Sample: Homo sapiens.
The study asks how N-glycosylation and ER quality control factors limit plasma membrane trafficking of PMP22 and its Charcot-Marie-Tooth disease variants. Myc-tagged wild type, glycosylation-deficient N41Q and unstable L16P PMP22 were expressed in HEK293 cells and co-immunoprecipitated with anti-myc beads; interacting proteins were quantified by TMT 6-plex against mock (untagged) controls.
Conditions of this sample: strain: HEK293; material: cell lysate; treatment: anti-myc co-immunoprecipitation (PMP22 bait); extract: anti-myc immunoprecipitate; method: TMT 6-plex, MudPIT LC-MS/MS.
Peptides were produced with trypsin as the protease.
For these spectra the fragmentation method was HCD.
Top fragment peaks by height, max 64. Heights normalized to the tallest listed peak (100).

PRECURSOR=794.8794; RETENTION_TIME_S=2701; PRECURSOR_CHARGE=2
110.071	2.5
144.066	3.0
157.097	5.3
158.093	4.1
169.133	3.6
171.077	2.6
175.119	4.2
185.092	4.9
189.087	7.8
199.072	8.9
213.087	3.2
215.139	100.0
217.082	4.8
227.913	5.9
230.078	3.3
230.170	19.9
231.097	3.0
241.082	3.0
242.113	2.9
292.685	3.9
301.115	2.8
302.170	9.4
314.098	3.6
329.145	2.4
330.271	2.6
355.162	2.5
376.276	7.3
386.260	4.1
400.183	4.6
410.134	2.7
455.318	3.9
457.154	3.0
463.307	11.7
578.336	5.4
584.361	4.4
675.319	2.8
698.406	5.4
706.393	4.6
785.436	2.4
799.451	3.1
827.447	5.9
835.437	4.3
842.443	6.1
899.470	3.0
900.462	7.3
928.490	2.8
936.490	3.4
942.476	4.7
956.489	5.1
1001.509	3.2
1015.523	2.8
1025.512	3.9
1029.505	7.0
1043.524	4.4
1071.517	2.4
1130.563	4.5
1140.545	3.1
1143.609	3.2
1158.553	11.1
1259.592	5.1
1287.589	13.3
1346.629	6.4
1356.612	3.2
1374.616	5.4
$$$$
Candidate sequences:
1. DTDGGPK(tmt)EEESPV, 99%
Modifications: a TMT 6/10/11-plex tag on K7
Formula: C63[13C]4H106N15[15N]O28
Calculated mass: 1587.7467 Da
Precursor mass error: -1.5 ppm
From protein: Monocarboxylate transporter 1 (SLC16A1, P53985)
Protein positions: 488-500
Species: Homo sapiens
Observed mass: 1587.744 Da
Residues the ladder does not order: D1-T2, D3-G5, P6-K7, P12-V13
Fragment annotation: y2+ (215.14); tag ion (230.17); b10+ (1287.59); b9+ (1158.55); y3+ (302.17); b2-H2O+ (199.07); a2+ (189.09); b7+ (900.46); b8+ (1029.51); a11+ (1346.63); internal PK(tmt)EEE (842.44); b11+ (1374.62); internal SP-CO (157.10); a10+ (1259.59); internal SP (185.09); b2+ (217.08); internal PK(tmt)E (584.36); internal PK(tmt) (455.32); b3-H2O+ (314.10); internal DGG (230.08); y8+ (1143.61); b11-H2O+ (1356.61); a8+ (1001.51); b9-H2O+ (1140.55)